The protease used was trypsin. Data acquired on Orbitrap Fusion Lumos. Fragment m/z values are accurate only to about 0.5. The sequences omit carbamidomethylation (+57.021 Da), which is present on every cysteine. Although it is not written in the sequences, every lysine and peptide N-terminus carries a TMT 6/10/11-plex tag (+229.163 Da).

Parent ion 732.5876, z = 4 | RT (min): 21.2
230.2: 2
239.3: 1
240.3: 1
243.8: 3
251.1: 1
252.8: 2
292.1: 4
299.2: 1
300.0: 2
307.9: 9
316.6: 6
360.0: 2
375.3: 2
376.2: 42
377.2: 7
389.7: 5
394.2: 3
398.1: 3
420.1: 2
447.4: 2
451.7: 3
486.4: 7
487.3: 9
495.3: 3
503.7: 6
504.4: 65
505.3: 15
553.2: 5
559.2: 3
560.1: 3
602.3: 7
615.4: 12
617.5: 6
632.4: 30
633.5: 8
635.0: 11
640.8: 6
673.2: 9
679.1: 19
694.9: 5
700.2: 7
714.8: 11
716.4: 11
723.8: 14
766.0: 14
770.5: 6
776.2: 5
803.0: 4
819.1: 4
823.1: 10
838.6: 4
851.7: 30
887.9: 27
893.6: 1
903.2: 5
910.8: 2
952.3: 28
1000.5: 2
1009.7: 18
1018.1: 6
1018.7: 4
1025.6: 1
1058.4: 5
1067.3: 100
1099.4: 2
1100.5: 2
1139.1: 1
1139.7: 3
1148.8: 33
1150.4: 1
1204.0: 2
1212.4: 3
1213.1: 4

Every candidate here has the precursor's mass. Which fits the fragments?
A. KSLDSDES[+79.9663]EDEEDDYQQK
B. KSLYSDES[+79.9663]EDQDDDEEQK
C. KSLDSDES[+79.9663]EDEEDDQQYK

A, sequence KSLDSDES[+79.9663]EDEEDDYQQK. Matched b and y ions: 21 for A, 9 for B and 15 for C.

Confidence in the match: 95%
Assignments: 252.8 is y(2)++ | 376.2 is y(1) | 377.2 is y(1) 13C | 487.3 is y(2)-NH3 | 495.3 is b(5)++ | 504.4 is y(2) | 505.3 is y(2) 13C | 615.4 is y(3)-NH3 | 617.5 is b(7)++ | 632.4 is y(3) | 633.5 is y(3) 13C | 716.4 is b(9)-H3PO4++ | 770.5 is b(3)-NH3 | 823.1 is b(10)++ | 838.6 is b(11)-H3PO4++ | 887.9 is b(11)++ | 903.2 is b(12)-H3PO4++ | 952.3 is b(12)++ | 1009.7 is b(13)++ | 1018.1 is b(14)-H3PO4++ | 1067.3 is b(14)++ | 1099.4 is b(15)-H3PO4++ | 1148.8 is b(15)++